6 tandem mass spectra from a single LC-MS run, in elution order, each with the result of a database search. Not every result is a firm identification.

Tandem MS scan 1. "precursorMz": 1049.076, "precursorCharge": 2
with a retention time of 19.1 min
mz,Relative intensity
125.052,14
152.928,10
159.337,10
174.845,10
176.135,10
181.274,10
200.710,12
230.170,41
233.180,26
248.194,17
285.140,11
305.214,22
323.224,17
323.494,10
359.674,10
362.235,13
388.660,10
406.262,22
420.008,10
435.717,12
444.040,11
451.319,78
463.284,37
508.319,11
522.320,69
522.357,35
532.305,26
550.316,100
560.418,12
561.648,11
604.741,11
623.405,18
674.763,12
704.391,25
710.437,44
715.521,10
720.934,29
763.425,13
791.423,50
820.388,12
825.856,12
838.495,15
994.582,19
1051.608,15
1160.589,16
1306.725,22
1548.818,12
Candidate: (tmtpro)-TGSPGSPSAGGVQSTAK(tmtpro)
Certainty: 0.99
Theoretical neutral mass: 2096.1359 Da | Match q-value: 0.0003
What each peak is:
305.214	tag ion
406.262	b1
451.319	y1
463.284	b2
522.320	a3
522.357	y2
532.305	b3-H2O
550.316	b3
623.405	y3
704.391	b5
710.437	y4
763.425	a6
791.423	b6
838.495	y5
994.582	y7
1051.608	y8
1160.589	b11
1306.725	y11

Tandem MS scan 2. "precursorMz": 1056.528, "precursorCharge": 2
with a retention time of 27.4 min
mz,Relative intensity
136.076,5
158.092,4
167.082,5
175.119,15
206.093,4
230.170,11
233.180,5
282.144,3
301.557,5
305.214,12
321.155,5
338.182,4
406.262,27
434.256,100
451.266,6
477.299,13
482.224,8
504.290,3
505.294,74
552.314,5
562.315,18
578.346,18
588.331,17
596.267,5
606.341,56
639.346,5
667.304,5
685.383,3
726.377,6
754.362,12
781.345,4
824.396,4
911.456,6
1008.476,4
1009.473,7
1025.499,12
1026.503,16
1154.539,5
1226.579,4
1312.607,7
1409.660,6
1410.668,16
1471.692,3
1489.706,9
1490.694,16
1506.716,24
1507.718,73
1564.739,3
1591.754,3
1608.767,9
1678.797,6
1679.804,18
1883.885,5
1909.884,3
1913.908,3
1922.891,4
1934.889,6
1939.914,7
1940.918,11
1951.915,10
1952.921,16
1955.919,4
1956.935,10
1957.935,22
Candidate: (tmtpro)-EATPPSAENANSSTLYR
Certainty: 0.99
Theoretical neutral mass: 2111.0456 Da | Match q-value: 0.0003
What each peak is:
136.076	immonium Y
158.092	y1-NH3
175.119	y1
282.144	internal PPS
305.214	tag ion
321.155	y2-NH3
338.182	y2
406.262	a1
434.256	b1
451.266	y3
477.299	a2
482.224	internal PPSAE
505.294	b2
552.314	y4
578.346	a3
588.331	b3-H2O
596.267	internal PPSAEN
606.341	b3
639.346	y5
685.383	b4-H2O
726.377	y6
911.456	y8
1008.476	y9-NH3
1025.499	y9
1154.539	y10
1312.607	y12
1409.660	y13
1506.716	y14
1678.797	y16

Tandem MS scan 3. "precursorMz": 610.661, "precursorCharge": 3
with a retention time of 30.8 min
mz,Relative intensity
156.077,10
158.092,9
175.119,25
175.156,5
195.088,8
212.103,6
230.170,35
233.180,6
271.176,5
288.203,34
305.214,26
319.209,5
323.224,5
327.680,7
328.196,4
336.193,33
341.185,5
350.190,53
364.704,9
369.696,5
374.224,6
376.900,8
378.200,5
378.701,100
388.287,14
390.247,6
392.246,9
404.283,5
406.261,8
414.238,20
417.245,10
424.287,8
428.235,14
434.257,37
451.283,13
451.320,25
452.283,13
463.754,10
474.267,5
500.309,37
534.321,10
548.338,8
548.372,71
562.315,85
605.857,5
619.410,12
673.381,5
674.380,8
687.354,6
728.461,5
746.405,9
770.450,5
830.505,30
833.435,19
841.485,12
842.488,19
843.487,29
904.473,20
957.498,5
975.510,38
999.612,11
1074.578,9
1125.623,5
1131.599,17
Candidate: (tmtpro)-EQHGVAASSLEELR
Certainty: 0.99
Theoretical neutral mass: 1828.9604 Da | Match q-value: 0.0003
What each peak is:
158.092	y1-NH3
175.119	y1
195.088	internal HG
271.176	y2-NH3
288.203	y2
305.214	tag ion
341.185	b3-H2O(2+)
350.190	b3(2+)
364.704	y6-H2O(2+)
369.696	b4-H2O(2+)
378.701	b4(2+)
406.261	a1
417.245	y3
428.235	b5(2+)
434.257	b1
463.754	b6(2+)
534.321	a2
562.315	b2
746.405	y6
833.435	y7
904.473	y8
957.498	y9-H2O
975.510	y9
1074.578	y10
1131.599	y11

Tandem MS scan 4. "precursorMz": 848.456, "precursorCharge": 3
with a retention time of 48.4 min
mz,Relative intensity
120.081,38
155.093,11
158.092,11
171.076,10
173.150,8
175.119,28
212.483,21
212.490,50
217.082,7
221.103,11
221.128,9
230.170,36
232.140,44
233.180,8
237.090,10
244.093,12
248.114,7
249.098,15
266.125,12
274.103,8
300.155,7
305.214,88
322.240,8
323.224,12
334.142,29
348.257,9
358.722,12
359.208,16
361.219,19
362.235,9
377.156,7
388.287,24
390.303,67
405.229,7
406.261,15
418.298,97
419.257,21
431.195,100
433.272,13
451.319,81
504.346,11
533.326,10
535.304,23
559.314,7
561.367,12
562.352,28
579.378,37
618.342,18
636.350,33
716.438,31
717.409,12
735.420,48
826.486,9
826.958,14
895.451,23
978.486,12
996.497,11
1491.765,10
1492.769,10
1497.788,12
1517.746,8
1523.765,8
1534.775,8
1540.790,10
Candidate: (tmtpro)-TETVC(cam)TFTDGALVQHQK(tmtpro)
Certainty: 0.99
Theoretical neutral mass: 2542.3347 Da | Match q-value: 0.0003
What each peak is:
120.081	immonium F
244.093	internal DGA
274.103	internal TDG
305.214	tag ion
358.722	y3(2+)
406.261	b1
451.319	y1
535.304	b2
561.367	y2-H2O
562.352	y2-NH3
579.378	y2
618.342	b3-H2O
636.350	b3
716.438	y3
717.409	b4-H2O
735.420	b4
826.486	y4-H2O
895.451	b5
978.486	b6-H2O
996.497	b6

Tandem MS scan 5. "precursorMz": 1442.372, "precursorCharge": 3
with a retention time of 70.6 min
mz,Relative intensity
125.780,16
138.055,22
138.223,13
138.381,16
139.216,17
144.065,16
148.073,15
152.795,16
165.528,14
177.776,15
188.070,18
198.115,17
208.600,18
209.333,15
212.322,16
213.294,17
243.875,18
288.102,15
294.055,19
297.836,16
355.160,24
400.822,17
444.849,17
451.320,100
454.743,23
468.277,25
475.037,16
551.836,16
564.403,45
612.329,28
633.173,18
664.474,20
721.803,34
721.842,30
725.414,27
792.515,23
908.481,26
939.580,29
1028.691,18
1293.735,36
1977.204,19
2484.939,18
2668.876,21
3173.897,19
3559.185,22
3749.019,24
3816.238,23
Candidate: (tmtpro)-YGSLNSLESTSSSGIGSYSTQM(ox)SGTDNPEQFEVLK(tmtpro)
Certainty: 0.60
Alternatives: something unlisted [0.40]
What each peak is:
355.160	internal PEQ
451.320	y1
468.277	b1
564.403	y2
612.329	b3
725.414	b4
792.515	y4
908.481	b6-H2O
939.580	y5
1293.735	y8

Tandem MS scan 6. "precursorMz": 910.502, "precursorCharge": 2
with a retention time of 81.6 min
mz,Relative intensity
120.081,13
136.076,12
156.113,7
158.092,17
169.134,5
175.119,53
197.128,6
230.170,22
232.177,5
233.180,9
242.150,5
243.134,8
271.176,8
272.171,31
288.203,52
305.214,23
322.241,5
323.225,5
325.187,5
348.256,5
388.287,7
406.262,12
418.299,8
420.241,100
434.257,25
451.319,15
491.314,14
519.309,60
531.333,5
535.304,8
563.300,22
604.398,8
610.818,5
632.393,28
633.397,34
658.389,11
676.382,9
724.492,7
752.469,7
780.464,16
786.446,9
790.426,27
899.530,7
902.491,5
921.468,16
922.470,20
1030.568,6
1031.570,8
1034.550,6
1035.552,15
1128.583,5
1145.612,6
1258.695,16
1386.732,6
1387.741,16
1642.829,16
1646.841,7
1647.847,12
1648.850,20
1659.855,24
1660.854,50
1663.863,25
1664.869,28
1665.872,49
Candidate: (tmtpro)-EELNMIQGALELR
Certainty: 0.99
Theoretical neutral mass: 1818.9834 Da | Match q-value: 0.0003
What each peak is:
158.092	y1-NH3
175.119	y1
242.150	internal GAL
271.176	y2-NH3
288.203	y2
305.214	tag ion
406.262	a1
434.257	b1
535.304	a2
563.300	b2
658.389	y6
676.382	b3
786.446	y7
790.426	b4
899.530	y8
921.468	b5
1030.568	y9
1031.570	y9+i
1034.550	b6
1386.732	y12

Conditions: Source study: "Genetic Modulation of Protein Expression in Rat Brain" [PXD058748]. Organism: Rattus norvegicus. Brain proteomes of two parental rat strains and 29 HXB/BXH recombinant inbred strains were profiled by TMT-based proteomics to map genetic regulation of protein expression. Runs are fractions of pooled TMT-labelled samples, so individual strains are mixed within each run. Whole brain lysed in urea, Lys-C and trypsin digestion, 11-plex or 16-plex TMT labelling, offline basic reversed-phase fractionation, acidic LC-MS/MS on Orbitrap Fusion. The sample: material: whole brain. Peptides were produced with trypsin as the protease. Measured on Orbitrap Fusion (HCD).